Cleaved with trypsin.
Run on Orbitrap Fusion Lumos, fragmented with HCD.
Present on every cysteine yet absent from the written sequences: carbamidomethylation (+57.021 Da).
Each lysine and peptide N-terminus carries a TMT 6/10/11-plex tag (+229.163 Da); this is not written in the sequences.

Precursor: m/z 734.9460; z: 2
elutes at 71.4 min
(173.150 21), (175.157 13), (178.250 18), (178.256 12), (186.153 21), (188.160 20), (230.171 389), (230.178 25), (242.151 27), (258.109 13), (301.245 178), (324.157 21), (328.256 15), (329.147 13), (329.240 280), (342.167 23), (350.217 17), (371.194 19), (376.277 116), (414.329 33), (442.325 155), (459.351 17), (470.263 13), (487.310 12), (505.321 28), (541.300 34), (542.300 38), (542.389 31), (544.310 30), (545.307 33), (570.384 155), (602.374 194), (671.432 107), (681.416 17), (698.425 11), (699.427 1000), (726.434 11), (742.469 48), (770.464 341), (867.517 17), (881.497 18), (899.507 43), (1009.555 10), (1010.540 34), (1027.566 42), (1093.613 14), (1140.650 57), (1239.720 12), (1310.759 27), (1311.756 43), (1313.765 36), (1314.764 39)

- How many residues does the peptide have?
  9 residues.

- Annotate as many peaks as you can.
  376.28 → y1
505.32 → y2
602.37 → y3
350.22 → y4^2
899.51 → y6
1027.57 → y7
1140.65 → y8
329.24 → b1
442.33 → b2
570.38 → b3
699.43 → b4
770.46 → b5
867.52 → b6
1093.61 → b8
487.31 → y2-H2O
881.50 → y6-H2O
1009.56 → y7-H2O
1010.54 → y7-NH3
681.42 → b4-H2O
301.25 → a1
414.33 → a2
542.39 → a3
671.43 → a4
742.47 → a5
726.43 → precursor-NH3^2
242.15 → internal-IQ
258.11 → internal-QE
324.16 → internal-PPE
329.15 → internal-QEA
371.19 → internal-IQE
230.17 → whole tag

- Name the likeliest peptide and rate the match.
  VIQEAPPEK
Chance of being right: 0.99
Other contenders: none close